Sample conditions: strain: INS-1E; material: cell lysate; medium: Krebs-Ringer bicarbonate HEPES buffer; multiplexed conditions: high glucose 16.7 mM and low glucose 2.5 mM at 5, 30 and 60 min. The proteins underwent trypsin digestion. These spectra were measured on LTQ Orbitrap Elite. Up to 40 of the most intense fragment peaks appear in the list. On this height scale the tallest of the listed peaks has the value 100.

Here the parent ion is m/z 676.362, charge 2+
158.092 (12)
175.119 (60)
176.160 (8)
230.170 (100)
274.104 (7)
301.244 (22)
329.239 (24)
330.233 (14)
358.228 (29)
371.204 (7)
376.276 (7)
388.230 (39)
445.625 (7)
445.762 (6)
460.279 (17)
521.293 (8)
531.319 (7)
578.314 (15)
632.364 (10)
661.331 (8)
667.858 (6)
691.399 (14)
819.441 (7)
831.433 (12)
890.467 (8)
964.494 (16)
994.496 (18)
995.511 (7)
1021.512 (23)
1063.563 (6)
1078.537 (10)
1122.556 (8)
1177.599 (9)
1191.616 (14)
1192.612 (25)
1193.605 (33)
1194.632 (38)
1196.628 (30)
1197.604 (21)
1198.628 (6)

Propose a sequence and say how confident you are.
[+229.1629]-QYGITGDNVR - 99%

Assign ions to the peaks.
y1-NH3 (158.092), y1 (175.119), intact tag (230.170), int(TGD) (274.104), a1 (330.233), b1 (358.228), y3-NH3 (371.204), y3 (388.230), b2 (521.293), b3 (578.314), y6 (661.331), b4 (691.399), y8 (831.433), b7 (964.494), y9 (994.496), b8 (1078.537), b9 (1177.599)

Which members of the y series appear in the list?
y1, y3, y6, y8 and y9.

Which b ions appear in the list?
b1, b2, b3, b4, b7, b8 and b9.

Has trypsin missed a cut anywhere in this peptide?
Missed cleavages: none.

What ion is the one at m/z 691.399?
The annotation at m/z 691.399 is b4, which stands for the first 4 residues (QYGI), charge 1+.